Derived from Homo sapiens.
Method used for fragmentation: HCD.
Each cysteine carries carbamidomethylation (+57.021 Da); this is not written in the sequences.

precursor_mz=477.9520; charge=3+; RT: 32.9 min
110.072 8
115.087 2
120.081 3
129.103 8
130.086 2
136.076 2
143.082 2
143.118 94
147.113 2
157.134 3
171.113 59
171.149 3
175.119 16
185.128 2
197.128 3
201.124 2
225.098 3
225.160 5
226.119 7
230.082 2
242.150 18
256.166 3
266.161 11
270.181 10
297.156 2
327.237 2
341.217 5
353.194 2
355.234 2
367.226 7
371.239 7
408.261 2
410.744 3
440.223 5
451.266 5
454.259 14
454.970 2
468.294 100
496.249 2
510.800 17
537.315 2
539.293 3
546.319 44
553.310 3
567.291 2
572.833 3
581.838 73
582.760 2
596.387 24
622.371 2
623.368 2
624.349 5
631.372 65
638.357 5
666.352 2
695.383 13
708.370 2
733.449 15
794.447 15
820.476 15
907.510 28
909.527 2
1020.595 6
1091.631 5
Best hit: AVVAALSSHKPPVR
Confidence: high, 99%
Calculated mass: 1430.8358 Da | Error: -1.1 ppm | Share of listed intensity explained: 87% | Cleavages seen: 11 of 13 | Protein match: Probable helicase senataxin (SETX, Q7Z333) | Residues: 2592-2605 | Taxon: Homo sapiens | Neutral mass: 1430.834 Da
Annotation:
110.072 8 imm. H
115.087 2 internal AA-CO
120.081 3 ?
129.103 8 ?
130.086 2 ?
136.076 2 ?
143.082 2 internal AA
143.118 94 a2
147.113 2 ?
157.134 3 internal AL-CO
171.113 59 b2
171.149 3 ?
175.119 16 y1
185.128 2 internal AL
197.128 3 internal PV
201.124 2 internal LS
225.098 3 internal SH
225.160 5 ?
226.119 7 ?
230.082 2 ?
242.150 18 internal VAA
256.166 3 internal AAL
266.161 11 internal HK
270.181 10 b3
297.156 2 ?
327.237 2 ?
341.217 5 b4
353.194 2 internal SHK
355.234 2 internal VAAL
367.226 7 y6(2+)
371.239 7 y3
408.261 2 ?
410.744 3 y7(2+)
440.223 5 internal SSHK
451.266 5 y4-NH3
454.259 14 y8(2+)
454.970 2 ?
468.294 100 y4
496.249 2 ?
510.800 17 y9(2+)
537.315 2 y10-H2O(2+)
539.293 3 ?
546.319 44 y10(2+)
553.310 3 ?
567.291 2 ?
572.833 3 y11-H2O(2+)
581.838 73 y11(2+)
582.760 2 ?
596.387 24 y5
622.371 2 y12-H2O(2+)
623.368 2 ?
624.349 5 ?
631.372 65 y12(2+)
638.357 5 ?
666.352 2 ?
695.383 13 ?
708.370 2 ?
733.449 15 y6
794.447 15 ?
820.476 15 y7
907.510 28 y8
909.527 2 ?
1020.595 6 y9
1091.631 5 y10